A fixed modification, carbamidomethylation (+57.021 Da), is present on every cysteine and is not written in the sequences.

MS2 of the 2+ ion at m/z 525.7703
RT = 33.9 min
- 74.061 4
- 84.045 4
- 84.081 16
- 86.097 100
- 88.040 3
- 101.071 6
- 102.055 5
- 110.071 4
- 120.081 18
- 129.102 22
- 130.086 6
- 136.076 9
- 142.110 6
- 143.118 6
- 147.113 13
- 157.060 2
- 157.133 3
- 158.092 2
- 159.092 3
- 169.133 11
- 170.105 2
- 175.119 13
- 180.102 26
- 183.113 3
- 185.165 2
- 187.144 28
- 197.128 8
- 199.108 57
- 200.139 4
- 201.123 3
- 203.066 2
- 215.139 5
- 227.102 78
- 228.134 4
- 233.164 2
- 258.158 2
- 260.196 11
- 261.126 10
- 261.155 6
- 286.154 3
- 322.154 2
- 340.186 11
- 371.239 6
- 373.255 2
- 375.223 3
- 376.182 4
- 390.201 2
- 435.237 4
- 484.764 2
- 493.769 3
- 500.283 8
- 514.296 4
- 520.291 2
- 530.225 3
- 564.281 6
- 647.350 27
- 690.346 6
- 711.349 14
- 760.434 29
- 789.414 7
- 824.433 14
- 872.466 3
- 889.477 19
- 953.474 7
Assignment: PEIFELM[Oxidation]R - 99%
Mods: oxidation on M7 | Share of listed intensity explained: 63% | Cleavages seen: 7 of 7 | Protein: Serine hydroxymethyltransferase (glyA, B5Y8G6) | Organism: Coprothermobacter proteolyticus | Precursor neutral mass: 1049.526 Da
Ion assignments: Imm-L/I 86.097, b2 227.102, a2 199.108, y6-CH4SO 760.434, y5-CH4SO 647.350, y7-CH4SO 889.477, Imm-F 120.081, y6 824.433, y5 711.349, y1 175.119, b3 340.186, int LM[Oxidation] 261.126, y4-CH4SO 500.283, y7 953.474, y4 564.281, y3-CH4SO 371.239, Imm-E 102.055, y3 435.237, Imm-E-H2O 84.045, prec-CH4SO^2 493.769, int EIF 390.201, y2 322.154, y1-NH3 158.092, y2-CH4SO 258.158

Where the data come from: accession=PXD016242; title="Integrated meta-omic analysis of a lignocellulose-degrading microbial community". Sample details: organism: SEM1b microbial consortium (Ruminiclostridium thermocellum, Coprothermobacter proteolyticus, Methanothermobacter thermautotrophicus and others); material: cells from culture; medium: spruce cellulose medium; time: 23 h. Digestion protease: trypsin. Fragmentation was carried out by HCD, with Q Exactive as the instrument.